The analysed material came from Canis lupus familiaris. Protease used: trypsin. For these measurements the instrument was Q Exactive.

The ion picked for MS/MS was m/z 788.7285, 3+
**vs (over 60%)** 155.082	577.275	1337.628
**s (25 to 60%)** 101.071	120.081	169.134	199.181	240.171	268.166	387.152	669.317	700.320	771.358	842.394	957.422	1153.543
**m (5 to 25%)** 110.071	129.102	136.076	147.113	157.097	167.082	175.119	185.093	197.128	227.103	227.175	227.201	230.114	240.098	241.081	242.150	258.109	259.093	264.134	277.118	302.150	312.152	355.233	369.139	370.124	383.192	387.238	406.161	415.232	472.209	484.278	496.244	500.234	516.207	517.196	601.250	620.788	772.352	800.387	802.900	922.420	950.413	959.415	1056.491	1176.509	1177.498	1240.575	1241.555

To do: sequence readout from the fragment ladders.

A neutral mass of 2363.164 Da follows from the precursor at m/z 788.7285 with charge 3+.

y ladder, read from the C-terminal end, beginning with water plus a proton (19.018):
y1 175.119: +156.101 = R
y3 472.209: +297.090 = maybe C(+57.02) + H; order not shown
y4 601.250: +129.041 = E
y5 700.320: +99.070 = V
y6 771.358: +71.038 = A
y7 842.394: +71.036 = A
y8 957.422: +115.028 = D
y9 1056.491: +99.069 = V
y10 1153.543: +97.052 = P
y11 1240.575: +87.032 = S
y12 1337.628: +97.053 = P
Step from the final y ion to the whole peptide (MH+): 1026.54 = an unresolved gap

b ions read from the N-terminal end; the starting point is a proton (1.007):
b2 227.175: +226.168 = tentatively L/I + L/I
b3 355.233: +128.058 = Q
b4 484.278: +129.045 = E

b 484.278 plus y 1337.628 differs from the neutral mass plus two protons by 543.27 = an unresolved gap

Sequence with mass gaps: [gap 226.168]QE[gap 543.27]PSPVDAAVE[gap 297.090]R.

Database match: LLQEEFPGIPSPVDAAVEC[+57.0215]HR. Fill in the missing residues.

LL weighs 226.168, for the gap of 226.168.
EFPGI weighs 543.269, for the gap of 543.27.
C[+57.0215]H weighs 297.090, for the gap of 297.090.
The peptide's calculated mass is 2363.158 Da.

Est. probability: 0.99
Fragment annotation:
101.071,Q immonium
110.071,H immonium
120.081,F immonium
155.082,internal-PG
157.097,internal-PS-CO
167.082,internal-PS-H2O
169.134,internal-PV-CO
175.119,y1+
185.093,internal-PS
197.128,internal-PV
199.181,a2+
227.175,b2+
230.114,internal-QE-CO
240.098,internal-QE-H2O
241.081,internal-EE-H2O
242.150,internal-LQ
258.109,internal-QE
259.093,internal-EE
268.166,internal-PGI
277.118,internal-EF
302.150,internal-FPG
355.233,b3+
369.139,internal-QEE-H2O
383.192,internal-PVDA
387.152,internal-QEE
406.161,internal-EEF
415.232,internal-FPGI
472.209,y3+
484.278,b4+
496.244,internal-PSPVD
500.234,internal-LQEE
577.275,y10++
601.250,y4+
620.788,y11++
669.317,y12++
700.320,y5+
771.358,y6+
802.900,y15++
842.394,y7+
957.422,y8+
1056.491,y9+
1153.543,y10+
1240.575,y11+
1337.628,y12+